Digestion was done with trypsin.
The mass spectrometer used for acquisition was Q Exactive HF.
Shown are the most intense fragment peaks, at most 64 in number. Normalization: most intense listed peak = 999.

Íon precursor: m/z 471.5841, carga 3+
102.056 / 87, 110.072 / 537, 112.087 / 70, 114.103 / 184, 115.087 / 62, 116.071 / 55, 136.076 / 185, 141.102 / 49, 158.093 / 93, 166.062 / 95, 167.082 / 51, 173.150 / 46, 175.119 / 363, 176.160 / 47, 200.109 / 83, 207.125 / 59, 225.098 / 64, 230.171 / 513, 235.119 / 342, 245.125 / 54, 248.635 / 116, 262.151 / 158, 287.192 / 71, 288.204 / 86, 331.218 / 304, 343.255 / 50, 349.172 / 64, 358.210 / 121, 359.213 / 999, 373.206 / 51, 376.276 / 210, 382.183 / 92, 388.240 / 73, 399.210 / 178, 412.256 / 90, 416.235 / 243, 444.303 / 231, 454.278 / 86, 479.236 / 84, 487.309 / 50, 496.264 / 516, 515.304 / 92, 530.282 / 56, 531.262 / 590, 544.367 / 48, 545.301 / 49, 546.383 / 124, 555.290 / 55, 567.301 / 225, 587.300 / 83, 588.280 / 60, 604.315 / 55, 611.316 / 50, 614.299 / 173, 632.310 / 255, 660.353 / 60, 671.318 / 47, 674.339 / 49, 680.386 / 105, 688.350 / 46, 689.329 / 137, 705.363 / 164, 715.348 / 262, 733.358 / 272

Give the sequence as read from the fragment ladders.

A precursor at m/z 471.5841 with charge 3+ means a neutral mass of 1411.730 Da.

y ladder (C-terminus first), start = water + proton (19.018):
y1 175.119: +156.101 = R
y2 262.151: +87.032 = S
y3 399.210: +137.059 = H
y4 496.264: +97.054 = P
y5 567.301: +71.037 = A
y6 680.386: +113.085 = L/I
Step from the final y ion to the whole peptide (MH+): 732.35 = an unread stretch

Stepping through the b ions from the N-terminus, beginning from a proton (1.007):
b1 287.192: +286.185 = G with the terminal +229.16
b2 416.235: +129.043 = E
b3 531.262: +115.027 = D
b4 632.310: +101.048 = T
b5 733.358: +101.048 = T

The peptide comes out as [+229.1629]-GEDTTLAPHSR, calculated mass 1411.726 Da. Note that the steps do not separate L from I.

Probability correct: 0.99
Matched peaks: b3 (531.26); immonium H (110.07); y4 (496.26); intact tag (230.17); y1 (175.12); int PH (235.12); b5 (733.36); b5-H2O (715.35); b4 (632.31); b2 (416.24); y5 (567.30); y3 (399.21); b4-H2O (614.30); a5 (705.36); y2 (262.15); y4²⁺ (248.64); y6 (680.39); y1-NH3 (158.09); y3-NH3 (382.18); immonium E (102.06); y4-NH3 (479.24); y3²⁺ (200.11); a2 (388.24); b1 (287.19); immonium R-NH3 (112.09); int HS (225.10); int PH-CO (207.13); a4 (604.32); y2-NH3 (245.13)